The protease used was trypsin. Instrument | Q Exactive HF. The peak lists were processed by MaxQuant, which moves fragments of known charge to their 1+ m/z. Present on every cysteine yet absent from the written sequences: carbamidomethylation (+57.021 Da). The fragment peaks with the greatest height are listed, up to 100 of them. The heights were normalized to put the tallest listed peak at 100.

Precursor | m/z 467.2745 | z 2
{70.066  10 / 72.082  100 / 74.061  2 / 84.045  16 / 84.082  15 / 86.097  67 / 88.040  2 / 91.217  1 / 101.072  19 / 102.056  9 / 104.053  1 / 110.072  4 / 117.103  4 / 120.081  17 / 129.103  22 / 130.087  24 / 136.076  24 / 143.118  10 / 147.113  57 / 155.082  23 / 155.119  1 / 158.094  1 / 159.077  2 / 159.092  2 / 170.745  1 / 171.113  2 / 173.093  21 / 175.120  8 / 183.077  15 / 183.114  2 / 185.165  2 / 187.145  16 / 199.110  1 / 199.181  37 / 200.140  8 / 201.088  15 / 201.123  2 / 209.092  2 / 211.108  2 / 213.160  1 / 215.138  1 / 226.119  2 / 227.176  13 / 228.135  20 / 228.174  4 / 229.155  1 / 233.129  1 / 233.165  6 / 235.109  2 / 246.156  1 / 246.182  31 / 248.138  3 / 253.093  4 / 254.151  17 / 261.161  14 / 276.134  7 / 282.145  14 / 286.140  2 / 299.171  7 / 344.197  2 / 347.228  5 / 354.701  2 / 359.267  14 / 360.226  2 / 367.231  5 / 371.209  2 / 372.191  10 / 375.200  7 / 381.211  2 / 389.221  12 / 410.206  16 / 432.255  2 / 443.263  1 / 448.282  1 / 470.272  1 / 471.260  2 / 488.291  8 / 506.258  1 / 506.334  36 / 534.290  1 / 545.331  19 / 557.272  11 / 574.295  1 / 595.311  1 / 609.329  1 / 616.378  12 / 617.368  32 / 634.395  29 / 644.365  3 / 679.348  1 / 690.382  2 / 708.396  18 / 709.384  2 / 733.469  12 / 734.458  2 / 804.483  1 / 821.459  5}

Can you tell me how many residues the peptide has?
Length: 8 residues.

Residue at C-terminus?
Residue: lysine (K).

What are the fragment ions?
mz,ion
147.11,y1
246.18,y2
359.27,y3
506.33,y4
634.40,y5
733.47,y6
201.09,b2
129.10,y1-H2O
130.09,y1-NH3
229.16,y2-NH3
617.37,y5-NH3
183.08,b2-H2O
282.15,b3-H2O
410.21,b4-H2O
557.27,b5-H2O
102.06,a1
173.09,a2
143.12,internal AV-CO
171.11,internal AV
185.17,internal LV-CO
200.14,internal VQ-CO
213.16,internal LV
228.14,internal VQ
233.17,internal FL-CO
248.14,internal QF-CO
261.16,internal FL
276.13,internal QF
299.17,internal AVQ
389.22,internal QFL
488.29,internal VQFL
72.08,imm. V
84.05,imm. E-H2O
84.08,imm. K-NH3
86.10,imm. L/I
101.07,imm. Q
120.08,imm. F

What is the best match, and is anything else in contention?
EAVQFLVK, probability 99%

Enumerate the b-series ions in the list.
b2.